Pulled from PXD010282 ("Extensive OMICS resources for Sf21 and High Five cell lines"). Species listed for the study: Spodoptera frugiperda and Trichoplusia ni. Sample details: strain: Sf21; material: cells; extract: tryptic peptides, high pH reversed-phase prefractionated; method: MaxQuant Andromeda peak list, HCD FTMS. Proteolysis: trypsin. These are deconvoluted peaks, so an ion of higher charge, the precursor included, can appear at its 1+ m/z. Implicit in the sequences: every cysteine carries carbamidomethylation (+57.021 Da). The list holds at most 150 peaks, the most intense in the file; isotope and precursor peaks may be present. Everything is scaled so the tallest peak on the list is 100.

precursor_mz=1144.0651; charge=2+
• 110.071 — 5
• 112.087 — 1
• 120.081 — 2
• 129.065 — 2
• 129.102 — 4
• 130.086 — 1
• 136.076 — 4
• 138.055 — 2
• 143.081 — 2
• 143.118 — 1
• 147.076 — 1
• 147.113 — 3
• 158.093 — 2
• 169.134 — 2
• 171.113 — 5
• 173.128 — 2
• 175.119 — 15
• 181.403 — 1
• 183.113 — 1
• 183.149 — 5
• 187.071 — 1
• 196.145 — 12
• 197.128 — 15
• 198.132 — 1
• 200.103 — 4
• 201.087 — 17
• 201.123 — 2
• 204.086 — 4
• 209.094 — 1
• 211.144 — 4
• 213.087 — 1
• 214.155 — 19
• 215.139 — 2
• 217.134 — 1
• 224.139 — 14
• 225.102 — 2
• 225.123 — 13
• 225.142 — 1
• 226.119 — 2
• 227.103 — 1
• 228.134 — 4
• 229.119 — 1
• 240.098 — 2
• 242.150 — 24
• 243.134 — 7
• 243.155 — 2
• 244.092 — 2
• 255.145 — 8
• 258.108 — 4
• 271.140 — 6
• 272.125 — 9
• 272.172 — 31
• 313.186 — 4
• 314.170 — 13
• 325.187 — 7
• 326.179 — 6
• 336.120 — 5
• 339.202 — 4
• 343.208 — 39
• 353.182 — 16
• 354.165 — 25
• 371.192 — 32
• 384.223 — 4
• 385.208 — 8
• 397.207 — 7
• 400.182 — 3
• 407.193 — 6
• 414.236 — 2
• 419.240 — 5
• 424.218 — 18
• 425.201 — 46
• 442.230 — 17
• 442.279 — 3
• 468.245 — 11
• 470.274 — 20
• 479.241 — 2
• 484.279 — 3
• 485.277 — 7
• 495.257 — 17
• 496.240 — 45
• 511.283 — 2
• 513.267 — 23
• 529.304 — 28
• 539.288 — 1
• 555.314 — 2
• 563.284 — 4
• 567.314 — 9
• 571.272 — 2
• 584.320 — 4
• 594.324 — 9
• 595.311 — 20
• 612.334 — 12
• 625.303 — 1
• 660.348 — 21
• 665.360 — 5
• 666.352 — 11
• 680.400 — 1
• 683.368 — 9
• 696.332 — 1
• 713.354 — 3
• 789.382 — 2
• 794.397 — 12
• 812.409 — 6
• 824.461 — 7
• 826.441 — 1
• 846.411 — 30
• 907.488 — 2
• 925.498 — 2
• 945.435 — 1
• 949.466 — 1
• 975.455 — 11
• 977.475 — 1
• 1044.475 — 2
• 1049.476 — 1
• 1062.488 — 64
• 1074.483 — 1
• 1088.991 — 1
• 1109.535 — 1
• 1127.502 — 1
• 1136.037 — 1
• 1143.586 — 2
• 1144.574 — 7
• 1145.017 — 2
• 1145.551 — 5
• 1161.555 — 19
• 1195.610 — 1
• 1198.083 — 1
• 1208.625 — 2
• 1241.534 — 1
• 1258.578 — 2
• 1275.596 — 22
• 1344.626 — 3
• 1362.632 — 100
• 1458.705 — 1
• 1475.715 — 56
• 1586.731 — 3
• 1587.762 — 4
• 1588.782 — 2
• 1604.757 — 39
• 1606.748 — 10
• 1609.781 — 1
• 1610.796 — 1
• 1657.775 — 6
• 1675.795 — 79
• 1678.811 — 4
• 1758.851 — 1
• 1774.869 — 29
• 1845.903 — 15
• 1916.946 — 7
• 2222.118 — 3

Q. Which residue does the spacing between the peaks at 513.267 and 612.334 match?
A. Observed 99.067, residue mass 99.068, matched to valine (V).

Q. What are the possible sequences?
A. {"QLEAAVAEISNVSEGEMSVAPR": 0.99}

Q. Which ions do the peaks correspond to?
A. 175.119 [y(1)+]; 272.172 [y(2)+]; 343.208 [y(3)+]; 442.279 [y(4)+]; 529.304 [y(5)+]; 660.348 [y(6)+]; 846.411 [y(8)+]; 975.455 [y(9)+]; 1062.488 [y(10)+]; 1161.555 [y(11)+]; 1275.596 [y(12)+]; 1362.632 [y(13)+]; 1475.715 [y(14)+]; 1604.757 [y(15)+]; 1675.795 [y(16)+]; 1774.869 [y(17)+]; 1845.903 [y(18)+]; 1916.946 [y(19)+]; 242.150 [b(2)+]; 371.192 [b(3)+]; 442.230 [b(4)+]; 513.267 [b(5)+]; 612.334 [b(6)+]; 683.368 [b(7)+]; 812.409 [b(8)+]; 925.498 [b(9)+]; 158.093 [y(1)-NH3+]; 255.145 [y(2)-NH3+]; 326.179 [y(3)-NH3+]; 1044.475 [y(10)-H2O+]; 1258.578 [y(12)-NH3+]; 1344.626 [y(13)-H2O+]; 1657.775 [y(16)-H2O+]; 224.139 [b(2)-H2O+]; 225.123 [b(2)-NH3+]; 353.182 [b(3)-H2O+]; 354.165 [b(3)-NH3+]; 424.218 [b(4)-H2O+]; 425.201 [b(4)-NH3+]; 495.257 [b(5)-H2O+]; 496.240 [b(5)-NH3+]; 594.324 [b(6)-H2O+]; 595.311 [b(6)-NH3+]; 665.360 [b(7)-H2O+]; 794.397 [b(8)-H2O+]; 907.488 [b(9)-H2O+]; 1208.625 [b(12)-NH3+]; 1609.781 [b(16)-H2O+]; 214.155 [a(2)+]; 414.236 [a(4)+]; 143.081 [int. AA]; 143.118 [int. AV-CO]; 171.113 [int. AV]; 173.128 [int. IS-CO]; 183.113 [int. IS-H2O]; 187.071 [int. EG]; 201.087 [int. EA]; 201.123 [int. IS]; 215.139 [int. LE-CO]; 243.134 [int. LE]; 272.125 [int. EAA]; 313.186 [int. AAVA]; 314.170 [int. LEA]; 385.208 [int. LEAA]; 112.087 [R-NH3 immonium]; 225.142 [b(2)-H2O+ isotope]; 243.155 [b(2)+ isotope]; 1610.796 [b(16)-H2O+ isotope]